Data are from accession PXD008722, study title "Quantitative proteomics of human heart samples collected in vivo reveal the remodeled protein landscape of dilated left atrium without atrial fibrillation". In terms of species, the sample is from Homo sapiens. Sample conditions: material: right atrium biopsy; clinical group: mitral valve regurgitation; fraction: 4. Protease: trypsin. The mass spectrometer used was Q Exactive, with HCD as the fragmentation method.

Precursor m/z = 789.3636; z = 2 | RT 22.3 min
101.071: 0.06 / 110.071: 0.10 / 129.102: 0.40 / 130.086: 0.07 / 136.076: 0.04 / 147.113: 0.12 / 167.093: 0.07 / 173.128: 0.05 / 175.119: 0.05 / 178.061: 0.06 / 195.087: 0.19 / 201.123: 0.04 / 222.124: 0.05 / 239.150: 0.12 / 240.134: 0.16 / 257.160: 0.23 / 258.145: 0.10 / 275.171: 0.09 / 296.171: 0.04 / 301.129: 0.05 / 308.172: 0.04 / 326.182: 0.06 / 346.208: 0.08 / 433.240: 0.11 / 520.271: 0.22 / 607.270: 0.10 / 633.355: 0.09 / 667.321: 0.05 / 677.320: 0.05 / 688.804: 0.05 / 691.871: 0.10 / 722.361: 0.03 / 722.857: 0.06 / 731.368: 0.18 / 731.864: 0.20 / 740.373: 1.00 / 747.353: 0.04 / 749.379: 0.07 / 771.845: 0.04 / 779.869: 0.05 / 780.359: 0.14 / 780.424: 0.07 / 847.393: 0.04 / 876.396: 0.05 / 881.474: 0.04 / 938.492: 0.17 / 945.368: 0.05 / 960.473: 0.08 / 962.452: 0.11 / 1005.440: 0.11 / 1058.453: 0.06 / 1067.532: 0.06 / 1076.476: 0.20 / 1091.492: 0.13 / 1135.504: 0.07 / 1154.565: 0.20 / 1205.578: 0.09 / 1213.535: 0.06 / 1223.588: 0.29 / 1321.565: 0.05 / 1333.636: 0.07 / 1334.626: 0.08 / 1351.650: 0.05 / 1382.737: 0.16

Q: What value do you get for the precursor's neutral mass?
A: By the relation M = (m/z − 1.00728) × 2, M is 1576.713 Da.

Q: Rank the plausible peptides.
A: KQS[Phospho]SEGTFLSSAQK
Estimated probability: 95%

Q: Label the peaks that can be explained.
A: 101.071 immonium Q | 129.102 y(1)-H2O | 130.086 y(1)-NH3 | 147.113 y(1) | 173.128 int LS-CO | 201.123 int LS | 239.150 b(2)-H2O | 240.134 b(2)-NH3 | 257.160 b(2) | 258.145 y(2)-NH3 | 275.171 y(2) | 326.182 b(3)-H3PO4 | 346.208 y(3) | 433.240 y(4) | 520.271 y(5) | 633.355 y(6) | 667.321 b(13)-H3PO4^2 | 740.373 precursor-H3PO4^2 | 780.359 precursor-H2O^2 | 780.424 y(7) | 847.393 b(8)-H3PO4 | 881.474 y(8) | 938.492 y(9) | 945.368 b(8) | 960.473 b(9)-H3PO4 | 1058.453 b(9) | 1067.532 y(10) | 1154.565 y(11) | 1205.578 b(12)-H3PO4 | 1223.588 y(12)-H3PO4 | 1321.565 y(12) | 1333.636 b(13)-H3PO4 | 1351.650 y(13)-H3PO4

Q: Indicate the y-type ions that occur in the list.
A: y1, y2, y3, y4, y5, y6, y7, y8, y9, y10, y11 and y12.